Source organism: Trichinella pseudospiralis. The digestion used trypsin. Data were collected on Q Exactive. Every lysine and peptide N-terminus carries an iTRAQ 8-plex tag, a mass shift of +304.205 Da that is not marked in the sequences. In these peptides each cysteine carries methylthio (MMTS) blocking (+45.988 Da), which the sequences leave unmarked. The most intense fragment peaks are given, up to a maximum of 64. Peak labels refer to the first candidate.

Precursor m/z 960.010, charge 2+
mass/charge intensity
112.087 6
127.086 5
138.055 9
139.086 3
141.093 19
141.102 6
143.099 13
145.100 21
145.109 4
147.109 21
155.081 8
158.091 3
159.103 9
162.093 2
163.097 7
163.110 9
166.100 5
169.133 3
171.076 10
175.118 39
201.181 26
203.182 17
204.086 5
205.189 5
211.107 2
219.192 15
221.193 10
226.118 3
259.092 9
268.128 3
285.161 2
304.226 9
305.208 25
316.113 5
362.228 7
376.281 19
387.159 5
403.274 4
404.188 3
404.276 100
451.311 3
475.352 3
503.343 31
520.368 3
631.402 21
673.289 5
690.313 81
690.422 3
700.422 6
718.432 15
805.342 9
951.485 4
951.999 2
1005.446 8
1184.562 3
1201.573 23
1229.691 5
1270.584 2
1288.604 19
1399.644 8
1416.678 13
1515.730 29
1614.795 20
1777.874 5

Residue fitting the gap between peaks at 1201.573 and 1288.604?
Observed difference: 87.031. Matching residue: serine (S). Residue mass: 87.032.

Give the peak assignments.
| m/z | ion |
|---|---|
| 175.118 | y1 |
| 404.188 | y3 |
| 690.313 | y6 |
| 805.342 | y7 |
| 1005.446 | y9 |
| 1201.573 | y11 |
| 1288.604 | y12 |
| 1416.678 | y13 |
| 1515.730 | y14 |
| 404.276 | b1 |
| 503.343 | b2 |
| 631.402 | b3 |
| 718.432 | b4 |
| 1229.691 | b9 |
| 158.091 | y1-NH3 |
| 387.159 | y3-NH3 |
| 673.289 | y6-NH3 |
| 1184.562 | y11-NH3 |
| 1270.584 | y12-H2O |
| 1399.644 | y13-NH3 |
| 700.422 | b4-H2O |
| 376.281 | a1 |
| 475.352 | a2 |
| 951.485 | p-NH3^2 |
| 112.087 | Imm-R-NH3 |
| 305.208 | cleaved tag |

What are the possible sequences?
{"VVQSPVTVDGTQNDR": "very strong, 99%"}

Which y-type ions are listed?
y1, y3, y6, y7, y9, y11, y12, y13 and y14.

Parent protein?
38 kDa excretory/secretory protein (Q8MTB3), residues 271 to 285 (shared; other genes: 2).